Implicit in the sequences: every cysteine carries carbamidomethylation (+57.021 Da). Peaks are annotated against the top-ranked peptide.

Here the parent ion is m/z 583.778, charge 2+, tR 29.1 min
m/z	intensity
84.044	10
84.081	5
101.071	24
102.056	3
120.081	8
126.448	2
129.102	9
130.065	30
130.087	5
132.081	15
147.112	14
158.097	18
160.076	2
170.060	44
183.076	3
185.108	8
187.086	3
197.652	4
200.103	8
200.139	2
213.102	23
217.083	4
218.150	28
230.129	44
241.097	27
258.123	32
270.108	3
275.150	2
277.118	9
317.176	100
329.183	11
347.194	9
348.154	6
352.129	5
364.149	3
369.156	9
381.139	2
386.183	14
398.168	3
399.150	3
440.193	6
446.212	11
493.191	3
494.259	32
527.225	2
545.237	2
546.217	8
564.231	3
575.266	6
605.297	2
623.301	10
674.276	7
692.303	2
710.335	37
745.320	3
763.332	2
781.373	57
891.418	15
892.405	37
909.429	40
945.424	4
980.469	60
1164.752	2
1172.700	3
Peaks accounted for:
immonium E-H2O	84.044
immonium K-NH3	84.081
immonium Q	101.071
immonium E	102.056
immonium F	120.081
y_1-H2O	129.102
y_1-NH3	130.087
y_1	147.112
internal AQ	200.103
y_2-H2O	200.139
internal SE	217.083
y_2	218.150
a_2	230.129
b_2	258.123
internal EF	277.118
y_3-H2O	329.183
y_3	347.194
internal FEA	348.154
internal SEF	364.149
b_3-NH3	369.156
b_3	386.183
b_4-NH3	440.193
y_8-H2O++	446.212
internal SEFE	493.191
y_4	494.259
b_5-NH3	527.225
prec-NH3++	575.266
y_5-H2O	605.297
y_5	623.301
y_6	710.335
y_7	781.373
y_8-H2O	891.418
y_8-NH3	892.405
y_8	909.429
y_9	980.469
Proposed sequence: WAQASEFEAK
Chance of being right: 99%
Monoisotopic mass: 1165.5404 Da | Share of listed intensity explained: 63% | Protein match: Fruit body lectin homologue (tap1, Q50IV4) | Location: 108-117 | Measured neutral mass: 1165.541 Da | Specificity: one end was not made by the enzyme | Order not shown by the fragments: none

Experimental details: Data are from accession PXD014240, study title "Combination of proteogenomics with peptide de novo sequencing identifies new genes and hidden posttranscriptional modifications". The origin of the sample is Sordaria macrospora. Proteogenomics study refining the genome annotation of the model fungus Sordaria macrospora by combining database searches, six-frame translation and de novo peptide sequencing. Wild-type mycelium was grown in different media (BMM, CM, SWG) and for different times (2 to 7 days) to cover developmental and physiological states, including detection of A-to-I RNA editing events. Sample details: strain: R19027 (wild type); genotype: wild type; genome: PRJNA391581; material: mycelium; time: 7 days; medium: BMM liquid medium; method: trypsin digestion, pH 8. The proteins underwent trypsin digestion.